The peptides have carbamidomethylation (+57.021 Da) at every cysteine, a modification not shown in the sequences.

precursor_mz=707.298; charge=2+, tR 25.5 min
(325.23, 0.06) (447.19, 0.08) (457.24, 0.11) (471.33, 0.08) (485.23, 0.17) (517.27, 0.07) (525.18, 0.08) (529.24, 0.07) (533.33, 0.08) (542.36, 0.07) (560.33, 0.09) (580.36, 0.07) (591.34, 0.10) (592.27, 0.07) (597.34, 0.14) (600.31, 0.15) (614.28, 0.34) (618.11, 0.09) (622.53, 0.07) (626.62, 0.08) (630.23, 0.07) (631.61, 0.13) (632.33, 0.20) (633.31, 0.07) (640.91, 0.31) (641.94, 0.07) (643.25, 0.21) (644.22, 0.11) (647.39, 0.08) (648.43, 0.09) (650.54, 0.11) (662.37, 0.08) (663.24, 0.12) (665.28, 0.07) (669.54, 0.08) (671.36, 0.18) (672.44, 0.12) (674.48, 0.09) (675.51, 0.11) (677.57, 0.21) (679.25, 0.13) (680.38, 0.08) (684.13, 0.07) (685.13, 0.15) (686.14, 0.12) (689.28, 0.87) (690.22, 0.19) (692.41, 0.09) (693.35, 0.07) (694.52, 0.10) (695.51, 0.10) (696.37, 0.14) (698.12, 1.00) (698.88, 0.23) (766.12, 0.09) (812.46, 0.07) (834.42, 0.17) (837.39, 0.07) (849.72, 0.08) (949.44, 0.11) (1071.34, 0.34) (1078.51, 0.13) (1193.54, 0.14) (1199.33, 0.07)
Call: LTQPHAWDEDSD
Probability correct: 99%
Runners-up: none
Modifications: none
Chemical formula: C60H84N16O24
Matched intensity: 34%
Bonds covered: 9 of 11
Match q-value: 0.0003
Precursor neutral mass: 1412.581 Da
Peptide ends: one end was not made by the enzyme
Order not shown by the fragments: L1-T2, P4-H5
Fragment ions:
precursor-H2O++	698.12
y9	1071.34
b11++	640.91
b7	834.42
y10++	600.31
b10++	597.34
b10	1193.54
b9	1078.51
b8	949.44
b6	648.43
b5-NH3	560.33
y6	766.12
y4-H2O	447.19
y5	580.36
y7	837.39
y10	1199.33
b3-H2O	325.23

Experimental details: Sample details: run type: standard; material: synthetic tryptic peptide pool. The measurements used Orbitrap Fusion ETD as the mass spectrometer and CID for fragmentation. The fragment scans are low resolution (about ±0.5 m/z). Sample: chemically synthesised peptides.